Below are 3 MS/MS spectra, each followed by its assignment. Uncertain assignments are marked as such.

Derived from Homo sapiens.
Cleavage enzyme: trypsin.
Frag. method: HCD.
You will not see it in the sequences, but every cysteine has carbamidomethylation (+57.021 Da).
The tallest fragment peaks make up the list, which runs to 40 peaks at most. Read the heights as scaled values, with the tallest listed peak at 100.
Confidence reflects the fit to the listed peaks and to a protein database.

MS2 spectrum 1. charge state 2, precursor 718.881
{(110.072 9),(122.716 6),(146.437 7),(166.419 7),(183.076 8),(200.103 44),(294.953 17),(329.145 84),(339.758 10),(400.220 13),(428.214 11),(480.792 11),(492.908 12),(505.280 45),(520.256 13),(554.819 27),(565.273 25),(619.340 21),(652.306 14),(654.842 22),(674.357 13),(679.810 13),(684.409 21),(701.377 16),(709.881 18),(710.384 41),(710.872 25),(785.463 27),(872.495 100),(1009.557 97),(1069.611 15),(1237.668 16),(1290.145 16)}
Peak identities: y(6) = 684.409 | y(7) = 785.463 | y(8) = 872.495 | y(9) = 1009.557 | y(9)^2 = 505.280 | y(10)^2 = 554.819 | y(11) = 1237.668 | y(11)^2 = 619.340 | b(2) = 200.103 | b(3) = 329.145 | b(4) = 428.214 | b(5) = 565.273 | b(6) = 652.306 | y(12)-H2O^2 = 674.357 | b(2)-NH3 = 183.076 | a(4) = 400.220 | precursor-H2O^2 = 709.881 | immonium H = 110.072
Best hit: AQEVHSTGINRPK, probability 99%
Modifications: none

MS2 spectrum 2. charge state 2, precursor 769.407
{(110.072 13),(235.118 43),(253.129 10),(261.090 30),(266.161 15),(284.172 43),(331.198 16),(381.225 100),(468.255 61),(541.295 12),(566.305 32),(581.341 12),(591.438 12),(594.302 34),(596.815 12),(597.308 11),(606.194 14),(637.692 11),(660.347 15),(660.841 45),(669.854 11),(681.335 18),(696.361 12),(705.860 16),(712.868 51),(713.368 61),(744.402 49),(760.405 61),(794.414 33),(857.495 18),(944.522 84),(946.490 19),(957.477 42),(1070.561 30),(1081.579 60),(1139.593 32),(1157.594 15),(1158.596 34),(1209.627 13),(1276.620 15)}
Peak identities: y(2) = 284.172 | y(3) = 381.225 | y(4) = 468.255 | y(5) = 581.341 | y(6) = 744.402 | y(7) = 857.495 | y(8) = 944.522 | y(9) = 1081.579 | y(9)^2 = 541.295 | y(10) = 1209.627 | y(12)^2 = 712.868 | b(5) = 594.302 | b(6) = 681.335 | b(7) = 794.414 | b(8) = 957.477 | b(9) = 1070.561 | b(10) = 1157.594 | b(12)^2 = 696.361 | y(2)-H2O = 266.161 | y(10)-NH3^2 = 596.815 | y(11)-H2O^2 = 660.347 | y(11)-NH3^2 = 660.841 | b(10)-H2O = 1139.593 | a(5) = 566.305 | precursor-H2O^2 = 760.405 | int PH = 235.118 | immonium H = 110.072 | y(12)^2 M+1 = 713.368
Best hit: ISQQHSIYISPHK, probability 99%
Modifications: none

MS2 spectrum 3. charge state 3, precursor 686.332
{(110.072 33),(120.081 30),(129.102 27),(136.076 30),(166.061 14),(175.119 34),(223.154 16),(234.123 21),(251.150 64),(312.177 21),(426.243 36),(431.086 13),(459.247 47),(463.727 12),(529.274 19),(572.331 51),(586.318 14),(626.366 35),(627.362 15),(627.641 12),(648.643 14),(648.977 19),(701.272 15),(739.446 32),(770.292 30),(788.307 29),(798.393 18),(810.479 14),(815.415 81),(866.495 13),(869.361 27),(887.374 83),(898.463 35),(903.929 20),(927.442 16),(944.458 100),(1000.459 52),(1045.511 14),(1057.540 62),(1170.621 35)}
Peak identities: y(1) = 175.119 | y(2) = 312.177 | y(3) = 459.247 | y(4) = 572.331 | y(6) = 815.415 | y(7) = 944.458 | y(8) = 1057.540 | y(8)^2 = 529.274 | y(9) = 1170.621 | y(15)^2 = 903.929 | y(16)^3 = 648.643 | b(2) = 251.150 | b(6) = 701.272 | b(7) = 788.307 | b(8) = 887.374 | b(9) = 1000.459 | y(6)-NH3 = 798.393 | y(7)-H2O^2 = 463.727 | b(7)-H2O = 770.292 | b(8)-H2O = 869.361 | a(2) = 223.154 | immonium H = 110.072 | immonium F = 120.081 | y(16)^3 M+1 = 648.977
Best hit: LHGM(+15.99)DMSVLLEQDIFHR, probability 70%; alternatively LHGMDM(+15.99)SVLLEQDIFHR, probability 25%
The peaks do not settle the modification site.